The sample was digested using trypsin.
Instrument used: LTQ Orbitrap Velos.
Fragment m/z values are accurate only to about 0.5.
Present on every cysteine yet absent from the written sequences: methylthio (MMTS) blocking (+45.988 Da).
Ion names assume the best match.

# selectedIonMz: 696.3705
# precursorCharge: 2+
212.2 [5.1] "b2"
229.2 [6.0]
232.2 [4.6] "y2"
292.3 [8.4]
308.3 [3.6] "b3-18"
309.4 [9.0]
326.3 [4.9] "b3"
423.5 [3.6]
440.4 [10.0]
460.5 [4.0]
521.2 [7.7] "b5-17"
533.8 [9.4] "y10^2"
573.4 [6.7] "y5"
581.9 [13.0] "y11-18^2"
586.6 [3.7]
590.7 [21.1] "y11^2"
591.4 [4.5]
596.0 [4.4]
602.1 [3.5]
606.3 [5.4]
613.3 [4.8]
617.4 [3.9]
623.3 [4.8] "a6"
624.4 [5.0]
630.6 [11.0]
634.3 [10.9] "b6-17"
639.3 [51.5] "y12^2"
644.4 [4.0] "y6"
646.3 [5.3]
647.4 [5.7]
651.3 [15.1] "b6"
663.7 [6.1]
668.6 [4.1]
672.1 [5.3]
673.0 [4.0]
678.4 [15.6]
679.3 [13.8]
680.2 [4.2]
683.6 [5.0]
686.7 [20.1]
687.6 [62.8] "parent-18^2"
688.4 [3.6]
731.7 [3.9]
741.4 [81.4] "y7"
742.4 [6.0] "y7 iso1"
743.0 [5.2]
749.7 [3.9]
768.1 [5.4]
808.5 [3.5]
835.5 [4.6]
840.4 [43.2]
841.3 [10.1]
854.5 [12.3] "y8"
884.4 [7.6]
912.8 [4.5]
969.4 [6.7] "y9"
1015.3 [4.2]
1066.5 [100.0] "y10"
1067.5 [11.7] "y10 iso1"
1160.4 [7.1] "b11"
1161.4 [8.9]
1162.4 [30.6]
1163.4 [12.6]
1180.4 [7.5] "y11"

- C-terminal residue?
  R, arginine.

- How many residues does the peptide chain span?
  A total of 13 residues.

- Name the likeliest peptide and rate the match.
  {"NPNPDIPALLDGR": "high, 99%"}

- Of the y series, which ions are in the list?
  y2, y5, y6, y7, y8, y9, y10, y11 and y12.

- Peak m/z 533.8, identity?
  m/z 533.8 = y10^2; the last 10 residues (PDIPALLDGR), charge 2+.

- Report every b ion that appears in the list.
  b2, b3, b6 and b11.